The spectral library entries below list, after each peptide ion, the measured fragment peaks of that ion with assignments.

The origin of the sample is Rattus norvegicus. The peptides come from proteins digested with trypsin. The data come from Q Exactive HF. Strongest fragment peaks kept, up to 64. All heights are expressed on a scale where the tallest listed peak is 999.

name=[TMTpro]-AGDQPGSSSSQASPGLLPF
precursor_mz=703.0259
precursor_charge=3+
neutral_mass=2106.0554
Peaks
110.071; 28
120.081; 83 = imm F
136.076; 38
155.081; 194 = internal PG
216.098; 30 = internal SQ
224.103; 42 = internal PGS-H2O
230.170; 37
240.171; 66
242.114; 95 = internal PGS
263.139; 999 = y2
268.166; 194 = internal PGL
305.214; 43 = whole tag
311.135; 32
323.225; 28
327.203; 34
348.256; 27 = a1
353.255; 52
376.223; 43 = y3
376.252; 65 = b1
381.250; 50 = internal PGLL
399.260; 37
404.283; 40
433.272; 26 = b2
440.285; 30
451.320; 136
468.282; 52
475.320; 31
476.323; 48
548.300; 270 = b3
550.388; 44
565.324; 46
589.407; 140
631.269; 38
643.382; 27 = y6
648.364; 72 = a4
651.436; 59
675.356; 50
676.359; 804 = b4
709.387; 37
764.520; 56
789.337; 36
830.432; 122 = b6
917.464; 142 = b7
986.486; 70 = b8-H2O
998.652; 40
1004.498; 77 = b8
1073.515; 33 = b9-H2O
1091.529; 54 = b9
1130.694; 46
1160.551; 41 = b10-H2O
1178.561; 50 = b10
1261.735; 42
1288.608; 38 = b11-H2O
1306.619; 75 = b11
1375.759; 102
1377.657; 176 = b12
1403.605; 34
1446.675; 36 = b13-H2O
1464.688; 63 = b13
1505.805; 195
1618.890; 48
1732.933; 73
1829.943; 45
1846.975; 76
//
Certainty: high, 99%

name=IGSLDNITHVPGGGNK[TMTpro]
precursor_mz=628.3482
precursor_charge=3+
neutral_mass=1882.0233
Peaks
110.071; 260 = imm H
120.081; 39
143.118; 25 = a2
155.082; 28 = internal PG
171.113; 96 = b2
173.128; 53
209.140; 24 = internal HV-CO
230.170; 32
237.135; 24 = internal HV
239.114; 45 = internal TH
240.134; 41 = b3-H2O
258.145; 51 = b3
305.214; 51 = whole tag
323.225; 117
338.182; 51 = internal THV
388.288; 54
391.727; 23
435.260; 27
451.320; 100 = y1
466.240; 33 = internal NITH
563.257; 34
565.364; 28 = y2
572.826; 25
581.267; 64
600.300; 25 = b6
622.385; 36 = y3
652.342; 20
673.347; 24
678.359; 30
679.406; 74 = y4
680.334; 46
732.457; 19
736.427; 160 = y5
781.383; 27
793.424; 20
796.414; 20 = b8-H2O
816.455; 46 = y6-NH3
820.393; 40
833.480; 999 = y6
838.405; 30
839.407; 39
851.531; 20
878.460; 21
879.526; 23
910.481; 25
932.549; 63 = y7
937.473; 31
938.476; 57
951.489; 20 = b9
952.492; 35
980.548; 21
988.590; 69
1016.585; 38
1051.562; 24
1069.606; 36 = y8
1096.599; 23
1100.671; 26
1101.609; 75
1109.656; 22
1116.647; 21
1128.665; 20
1228.730; 39
1256.729; 93
1770.950; 29
//
Certainty: high, 99%